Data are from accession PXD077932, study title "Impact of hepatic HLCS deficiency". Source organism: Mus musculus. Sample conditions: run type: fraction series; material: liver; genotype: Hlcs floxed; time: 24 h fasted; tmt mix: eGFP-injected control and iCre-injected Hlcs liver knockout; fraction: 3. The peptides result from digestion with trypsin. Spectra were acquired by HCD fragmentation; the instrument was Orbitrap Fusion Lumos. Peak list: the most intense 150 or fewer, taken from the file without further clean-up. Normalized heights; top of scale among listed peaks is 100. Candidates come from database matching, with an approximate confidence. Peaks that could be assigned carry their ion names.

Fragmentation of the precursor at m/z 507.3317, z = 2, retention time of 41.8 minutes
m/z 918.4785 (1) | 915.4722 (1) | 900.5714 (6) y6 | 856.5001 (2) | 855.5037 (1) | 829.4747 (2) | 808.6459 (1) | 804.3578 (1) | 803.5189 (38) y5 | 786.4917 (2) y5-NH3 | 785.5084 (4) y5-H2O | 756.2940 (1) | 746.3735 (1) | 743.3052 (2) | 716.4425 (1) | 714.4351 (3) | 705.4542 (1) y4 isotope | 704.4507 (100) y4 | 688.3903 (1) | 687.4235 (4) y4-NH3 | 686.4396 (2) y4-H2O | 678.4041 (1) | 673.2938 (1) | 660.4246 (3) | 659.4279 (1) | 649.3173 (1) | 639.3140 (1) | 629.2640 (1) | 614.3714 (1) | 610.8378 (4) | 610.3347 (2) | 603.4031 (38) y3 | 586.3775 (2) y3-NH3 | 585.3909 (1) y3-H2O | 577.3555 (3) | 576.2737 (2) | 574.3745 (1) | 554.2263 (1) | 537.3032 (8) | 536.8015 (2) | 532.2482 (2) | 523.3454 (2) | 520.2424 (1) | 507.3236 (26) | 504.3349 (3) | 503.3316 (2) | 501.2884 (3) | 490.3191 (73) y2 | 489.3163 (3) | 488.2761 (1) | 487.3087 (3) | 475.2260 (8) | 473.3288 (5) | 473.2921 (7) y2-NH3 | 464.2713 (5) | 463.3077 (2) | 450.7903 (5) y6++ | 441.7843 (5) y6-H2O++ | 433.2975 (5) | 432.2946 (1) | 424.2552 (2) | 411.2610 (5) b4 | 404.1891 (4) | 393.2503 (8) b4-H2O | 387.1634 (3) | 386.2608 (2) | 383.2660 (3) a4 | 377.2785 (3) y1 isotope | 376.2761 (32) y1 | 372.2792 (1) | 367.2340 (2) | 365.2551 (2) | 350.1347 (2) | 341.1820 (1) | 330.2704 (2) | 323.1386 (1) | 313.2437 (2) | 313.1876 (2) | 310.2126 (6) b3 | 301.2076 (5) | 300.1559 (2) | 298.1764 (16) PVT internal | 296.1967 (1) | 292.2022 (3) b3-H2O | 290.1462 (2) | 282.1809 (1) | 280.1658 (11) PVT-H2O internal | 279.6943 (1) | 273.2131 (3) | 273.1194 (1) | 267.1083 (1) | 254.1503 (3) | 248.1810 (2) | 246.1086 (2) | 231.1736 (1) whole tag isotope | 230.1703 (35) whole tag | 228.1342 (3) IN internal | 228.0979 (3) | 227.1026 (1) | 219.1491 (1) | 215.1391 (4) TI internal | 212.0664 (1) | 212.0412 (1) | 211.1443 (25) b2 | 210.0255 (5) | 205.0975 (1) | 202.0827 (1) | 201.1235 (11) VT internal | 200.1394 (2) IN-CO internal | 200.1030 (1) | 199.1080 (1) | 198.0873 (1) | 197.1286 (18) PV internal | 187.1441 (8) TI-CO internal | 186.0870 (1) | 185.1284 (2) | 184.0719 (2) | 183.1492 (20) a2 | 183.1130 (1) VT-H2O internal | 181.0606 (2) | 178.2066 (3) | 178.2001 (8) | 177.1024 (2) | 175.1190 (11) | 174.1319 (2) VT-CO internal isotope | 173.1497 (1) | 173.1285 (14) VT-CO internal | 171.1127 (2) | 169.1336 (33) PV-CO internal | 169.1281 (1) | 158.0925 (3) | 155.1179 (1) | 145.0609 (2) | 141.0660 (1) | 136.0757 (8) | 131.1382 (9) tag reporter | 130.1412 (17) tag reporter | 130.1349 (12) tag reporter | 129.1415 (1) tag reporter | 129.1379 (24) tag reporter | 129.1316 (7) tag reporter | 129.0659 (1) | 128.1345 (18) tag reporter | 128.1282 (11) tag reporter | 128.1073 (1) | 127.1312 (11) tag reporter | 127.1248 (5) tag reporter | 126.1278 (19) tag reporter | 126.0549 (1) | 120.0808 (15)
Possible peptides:
1. LPVTINK(+229.16) [0.99]
Mods: a TMT 6/10/11-plex tag on K7
Monoisotopic mass: 1012.6484 Da
Backbone bonds with an ion: 6 of 6
From protein: AP-2 complex subunit alpha-1 (Ap2a1, P17426)
Residues: 857-863
Organism: Mus musculus
Stretches of unproven order: none